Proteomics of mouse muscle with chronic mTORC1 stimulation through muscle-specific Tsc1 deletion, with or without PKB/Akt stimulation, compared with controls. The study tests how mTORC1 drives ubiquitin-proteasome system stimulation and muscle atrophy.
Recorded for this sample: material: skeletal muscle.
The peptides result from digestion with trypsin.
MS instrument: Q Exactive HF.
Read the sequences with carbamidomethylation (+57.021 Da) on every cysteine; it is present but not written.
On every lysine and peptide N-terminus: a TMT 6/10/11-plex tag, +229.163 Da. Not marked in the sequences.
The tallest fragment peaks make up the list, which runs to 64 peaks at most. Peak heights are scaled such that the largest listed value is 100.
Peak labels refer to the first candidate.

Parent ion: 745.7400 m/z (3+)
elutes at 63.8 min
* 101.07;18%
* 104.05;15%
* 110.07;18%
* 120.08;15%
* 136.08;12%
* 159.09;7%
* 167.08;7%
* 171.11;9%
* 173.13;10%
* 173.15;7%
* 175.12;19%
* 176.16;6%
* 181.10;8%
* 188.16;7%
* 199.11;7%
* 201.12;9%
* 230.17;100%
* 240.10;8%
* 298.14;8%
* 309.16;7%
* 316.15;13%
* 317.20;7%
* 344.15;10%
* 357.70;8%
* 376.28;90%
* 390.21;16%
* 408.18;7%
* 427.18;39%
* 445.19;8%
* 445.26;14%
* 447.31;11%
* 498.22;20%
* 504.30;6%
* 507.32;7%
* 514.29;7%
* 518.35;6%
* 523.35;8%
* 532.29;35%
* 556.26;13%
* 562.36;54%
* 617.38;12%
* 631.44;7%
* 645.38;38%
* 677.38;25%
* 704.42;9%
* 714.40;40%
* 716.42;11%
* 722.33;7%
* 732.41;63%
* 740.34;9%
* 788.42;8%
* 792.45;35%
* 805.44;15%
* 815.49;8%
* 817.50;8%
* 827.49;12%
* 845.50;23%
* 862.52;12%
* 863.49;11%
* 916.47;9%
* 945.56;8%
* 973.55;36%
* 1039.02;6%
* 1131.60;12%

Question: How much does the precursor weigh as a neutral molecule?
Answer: M = (m/z − 1.00728) × 3 = 2234.198 Da.

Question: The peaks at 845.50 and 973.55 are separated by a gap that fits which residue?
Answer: Gap: 128.05 | Match: glutamine (Q) | Residue mass: 128.06

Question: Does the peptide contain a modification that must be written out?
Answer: None to report.

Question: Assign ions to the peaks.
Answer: 376.28 = y1 | 562.36 = y2 | 677.38 = y3 | 805.44 = y4 | 1131.60 = y7 | 317.20 = b1 | 445.26 = b2 | 532.29 = b3 | 645.38 = b4 | 732.41 = b5 | 845.50 = b6 | 973.55 = b7 | 788.42 = y4-17 | 916.47 = y5-17 | 514.29 = b3-18 | 714.40 = b5-18 | 827.49 = b6-18 | 504.30 = a3 | 617.38 = a4 | 704.42 = a5 | 817.50 = a6 | 945.56 = a7 | 171.11 = PT-28 internal | 173.13 = SL-28 internal | 181.10 = PT-18 internal | 199.11 = PT internal | 201.12 = SL internal | 101.07 = imm. Q | 104.05 = imm. M | 159.09 = imm. W | 230.17 = whole tag

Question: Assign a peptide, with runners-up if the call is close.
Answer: SQSLSLQMPTQQDWK
Estimated probability: 90%

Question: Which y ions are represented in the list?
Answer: y1, y2, y3, y4 and y7.

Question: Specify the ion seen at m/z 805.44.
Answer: The ion y4 accounts for m/z 805.44: the last 4 residues (QDWK), charge 1+.

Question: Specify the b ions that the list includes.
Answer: b1, b2, b3, b4, b5, b6 and b7.

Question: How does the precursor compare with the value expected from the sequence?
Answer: The expected m/z is 745.7330, making the error +9.4 ppm.